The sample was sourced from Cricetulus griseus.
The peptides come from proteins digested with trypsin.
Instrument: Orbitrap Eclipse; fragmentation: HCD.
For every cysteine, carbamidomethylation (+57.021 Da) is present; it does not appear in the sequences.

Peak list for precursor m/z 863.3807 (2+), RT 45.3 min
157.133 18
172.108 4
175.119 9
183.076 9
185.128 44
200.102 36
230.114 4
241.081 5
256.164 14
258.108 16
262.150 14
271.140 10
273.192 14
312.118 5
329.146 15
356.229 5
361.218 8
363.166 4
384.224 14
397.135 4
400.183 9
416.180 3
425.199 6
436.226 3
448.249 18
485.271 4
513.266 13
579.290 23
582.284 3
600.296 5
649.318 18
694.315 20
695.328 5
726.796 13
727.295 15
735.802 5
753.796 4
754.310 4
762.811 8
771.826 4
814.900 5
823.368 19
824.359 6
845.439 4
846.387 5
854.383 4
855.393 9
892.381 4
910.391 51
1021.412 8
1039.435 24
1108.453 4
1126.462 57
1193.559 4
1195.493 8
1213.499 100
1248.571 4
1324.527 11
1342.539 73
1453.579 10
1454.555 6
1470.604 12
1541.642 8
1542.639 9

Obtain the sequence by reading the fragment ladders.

Taking the precursor at m/z 863.3807 with its charge of 2+, we get a neutral mass of 1724.747 Da.

y series, C-terminal end first, starting from the mass of water plus a proton (19.018):
y1 175.119: +156.101 = R
y2 262.150: +87.031 = S
y3 361.218: +99.068 = V
y4 448.249: +87.031 = S
y5 579.290: +131.041 = M
y6 694.315: +115.025 = D
y7 823.368: +129.053 = E
y8 910.391: +87.023 = S
y9 1039.435: +129.044 = E
y10 1126.462: +87.027 = S
y11 1213.499: +87.037 = S
y12 1342.539: +129.040 = E
y13 1470.604: +128.065 = Q
y14 1541.642: +71.038 = A
From the final y ion to the whole peptide (MH+): 184.11 = a mass that would fit A + L/I

b series, read from the N-terminus, beginning at a proton (1.007):
b2 185.128: +184.121 = a mass that would fit A + L/I
b3 256.164: +71.036 = A
b4 384.224: +128.060 = Q
b5 513.266: +129.042 = E
b6 600.296: +87.030 = S

Putting the steps together: [184.121 Da]AQESSESEDMSVSR. This is not a full sequence.

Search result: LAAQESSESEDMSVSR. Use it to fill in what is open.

184.121 Da is LA, whose residues add up to 184.121.
Calculated mass 1724.752 Da; observed 1724.747 Da.

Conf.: 99%
Annotated peaks: 157.133 is a(2), 172.108 is internal AQ-28, 175.119 is y(1), 185.128 is b(2), 200.102 is internal AQ, 230.114 is internal QE-28, 256.164 is b(3), 258.108 is internal QE, 262.150 is y(2), 271.140 is internal AAQ, 329.146 is internal AQE, 356.229 is a(4), 361.218 is y(3), 384.224 is b(4), 400.183 is internal AAQE, 448.249 is y(4), 485.271 is a(5), 513.266 is b(5), 579.290 is y(5), 582.284 is b(6)-18, 600.296 is b(6), 694.315 is y(6), 726.796 is y(13)-18^2, 727.295 is y(13)-17^2, 735.802 is y(13)^2, 762.811 is y(14)-17^2, 823.368 is y(7), 854.383 is parent-18^2, 892.381 is y(8)-18, 910.391 is y(8), 1039.435 is y(9), 1108.453 is y(10)-18, 1126.462 is y(10), 1195.493 is y(11)-18, 1213.499 is y(11), 1324.527 is y(12)-18, 1342.539 is y(12), 1453.579 is y(13)-17, 1470.604 is y(13), 1541.642 is y(14), 1542.639 is y(14) 13C